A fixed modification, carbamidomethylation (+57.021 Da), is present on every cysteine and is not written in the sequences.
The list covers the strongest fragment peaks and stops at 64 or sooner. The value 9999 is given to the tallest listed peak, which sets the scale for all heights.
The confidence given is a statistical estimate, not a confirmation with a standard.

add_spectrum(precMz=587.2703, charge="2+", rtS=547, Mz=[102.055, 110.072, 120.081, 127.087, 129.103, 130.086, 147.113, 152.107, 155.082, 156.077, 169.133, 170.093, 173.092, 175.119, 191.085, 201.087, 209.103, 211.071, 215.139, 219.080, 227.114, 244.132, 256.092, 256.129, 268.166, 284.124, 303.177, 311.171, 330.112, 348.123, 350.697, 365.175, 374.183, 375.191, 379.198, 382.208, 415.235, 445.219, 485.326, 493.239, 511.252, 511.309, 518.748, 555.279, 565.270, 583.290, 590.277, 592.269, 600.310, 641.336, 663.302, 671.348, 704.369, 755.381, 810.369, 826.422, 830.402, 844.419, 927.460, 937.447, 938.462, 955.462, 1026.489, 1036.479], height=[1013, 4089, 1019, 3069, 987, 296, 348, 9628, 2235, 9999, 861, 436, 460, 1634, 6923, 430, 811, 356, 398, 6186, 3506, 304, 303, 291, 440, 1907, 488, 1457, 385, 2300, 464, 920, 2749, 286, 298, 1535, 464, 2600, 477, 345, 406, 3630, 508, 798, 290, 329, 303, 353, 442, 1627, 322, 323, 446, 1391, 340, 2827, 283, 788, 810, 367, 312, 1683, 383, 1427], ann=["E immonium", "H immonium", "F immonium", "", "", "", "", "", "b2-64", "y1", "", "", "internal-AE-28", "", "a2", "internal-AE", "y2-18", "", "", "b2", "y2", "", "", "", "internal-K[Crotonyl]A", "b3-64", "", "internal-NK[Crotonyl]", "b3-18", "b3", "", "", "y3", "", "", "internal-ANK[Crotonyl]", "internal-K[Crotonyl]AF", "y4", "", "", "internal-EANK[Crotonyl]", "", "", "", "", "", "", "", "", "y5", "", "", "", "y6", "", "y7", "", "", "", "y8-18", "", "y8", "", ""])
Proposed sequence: M[Oxidation]AEANK[Crotonyl]AFAH 90%
Chemical formula: C51H76N14O16S | Calculated mass: 1172.5284 Da | Intensity explained: 63% | Source protein: Small ribosomal subunit protein uS7 (rpsG, P66607)

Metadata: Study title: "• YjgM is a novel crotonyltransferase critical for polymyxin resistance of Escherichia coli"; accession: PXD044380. Taxon: Escherichia coli. Sample details: material: whole-cell protein; genotype: wild type; extract: crotonyl-lysine peptide enrichment. Proteolysis was carried out with trypsin. Fragment spectra were generated by HCD and measured on Q Exactive.